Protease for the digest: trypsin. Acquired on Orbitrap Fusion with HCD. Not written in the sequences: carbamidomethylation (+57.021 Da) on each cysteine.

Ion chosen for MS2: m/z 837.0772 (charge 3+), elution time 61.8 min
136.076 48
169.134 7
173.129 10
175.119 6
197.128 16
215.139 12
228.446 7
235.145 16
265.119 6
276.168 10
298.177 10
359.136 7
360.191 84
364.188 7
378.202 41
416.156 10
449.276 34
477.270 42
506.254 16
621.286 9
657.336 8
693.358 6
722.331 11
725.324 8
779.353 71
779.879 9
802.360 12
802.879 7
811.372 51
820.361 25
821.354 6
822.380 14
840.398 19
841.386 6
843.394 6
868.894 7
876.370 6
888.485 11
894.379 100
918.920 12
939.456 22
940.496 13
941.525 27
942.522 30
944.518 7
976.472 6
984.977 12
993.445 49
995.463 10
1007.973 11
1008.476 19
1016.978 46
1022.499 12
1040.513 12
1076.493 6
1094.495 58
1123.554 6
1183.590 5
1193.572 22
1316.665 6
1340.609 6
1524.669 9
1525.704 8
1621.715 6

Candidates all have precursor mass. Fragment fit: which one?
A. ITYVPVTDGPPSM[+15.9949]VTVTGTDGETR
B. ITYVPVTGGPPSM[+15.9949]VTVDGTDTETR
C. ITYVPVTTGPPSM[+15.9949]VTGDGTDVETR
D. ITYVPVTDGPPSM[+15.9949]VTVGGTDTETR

Answer: B
Matches (b and y ions) = 7 for A, 21 for B, 7 for C and 11 for D.

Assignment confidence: 0.99
Annotated peaks: 136.076 = immonium Y | 175.119 = y(1) | 197.128 = b(2)-H2O | 215.139 = b(2) | 265.119 = int TY | 276.168 = y(2) | 298.177 = int PVT | 360.191 = b(3)-H2O | 364.188 = int TYV | 378.202 = b(3) | 449.276 = a(4) | 477.270 = b(4) | 506.254 = y(4) | 621.286 = y(5) | 722.331 = y(6) | 779.353 = y(7) | 802.360 = y(15)-H2O++ | 811.372 = y(15)++ | 876.370 = y(8)-H2O | 888.485 = b(9) | 894.379 = y(8) | 918.920 = y(18)++ | 984.977 = y(20)-CH4SO++ | 993.445 = y(9) | 1007.973 = y(20)-H2O++ | 1008.476 = y(20)-NH3++ | 1016.978 = y(20)++ | 1076.493 = y(10)-H2O | 1094.495 = y(10) | 1193.572 = y(11) | 1316.665 = b(13) | 1340.609 = y(12) | 1524.669 = y(14) | 1621.715 = y(15)